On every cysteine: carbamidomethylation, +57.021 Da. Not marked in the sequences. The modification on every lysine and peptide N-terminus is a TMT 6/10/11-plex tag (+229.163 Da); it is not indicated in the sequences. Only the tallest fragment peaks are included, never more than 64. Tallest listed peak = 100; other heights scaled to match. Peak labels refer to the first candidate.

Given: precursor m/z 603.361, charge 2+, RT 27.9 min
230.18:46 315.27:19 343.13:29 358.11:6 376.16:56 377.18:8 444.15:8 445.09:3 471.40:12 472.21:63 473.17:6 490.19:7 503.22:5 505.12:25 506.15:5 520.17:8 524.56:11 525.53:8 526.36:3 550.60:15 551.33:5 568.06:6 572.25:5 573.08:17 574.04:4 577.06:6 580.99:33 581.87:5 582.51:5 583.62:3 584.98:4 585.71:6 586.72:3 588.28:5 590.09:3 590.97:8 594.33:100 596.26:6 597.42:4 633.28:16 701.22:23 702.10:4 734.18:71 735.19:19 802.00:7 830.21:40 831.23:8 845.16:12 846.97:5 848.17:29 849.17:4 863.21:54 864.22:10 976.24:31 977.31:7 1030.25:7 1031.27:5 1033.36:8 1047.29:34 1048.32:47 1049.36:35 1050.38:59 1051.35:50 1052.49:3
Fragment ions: {"594.33": "precursor-H2O++", "734.18": "y5+", "472.21": "b2+", "376.16": "y1+", "863.21": "y6+", "830.21": "b6+", "343.13": "b1+", "315.27": "a1+", "735.19": "y5+ isotope", "573.08": "b3+", "633.28": "y4+", "845.16": "y6-H2O+", "864.22": "y6+ isotope", "831.23": "b6+ isotope", "444.15": "a2+", "377.18": "y1+ isotope", "358.11": "y1-H2O+", "473.17": "b2+ isotope", "574.04": "b3+ isotope"}
First choice: IETEAGK
ID confidence: high, 85%
PTMs: only the fixed ones | Cleavages seen: 4 of 6 | From protein: CUB and sushi domain-containing protein 1 (Csmd1, Q923L3) | Position in protein: 1134-1140 | Taxon: Mus musculus | Measured neutral mass: 1204.707 Da

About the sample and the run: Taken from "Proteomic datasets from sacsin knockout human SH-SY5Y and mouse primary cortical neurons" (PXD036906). The sample was obtained from Mus musculus. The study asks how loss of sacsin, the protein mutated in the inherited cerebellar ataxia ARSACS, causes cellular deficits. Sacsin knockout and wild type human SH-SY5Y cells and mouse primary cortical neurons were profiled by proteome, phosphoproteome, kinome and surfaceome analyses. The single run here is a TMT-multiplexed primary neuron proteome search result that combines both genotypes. Digestion of the proteins employed trypsin. Fragmentation: CID. Expect fragment mass errors of up to 0.5 m/z.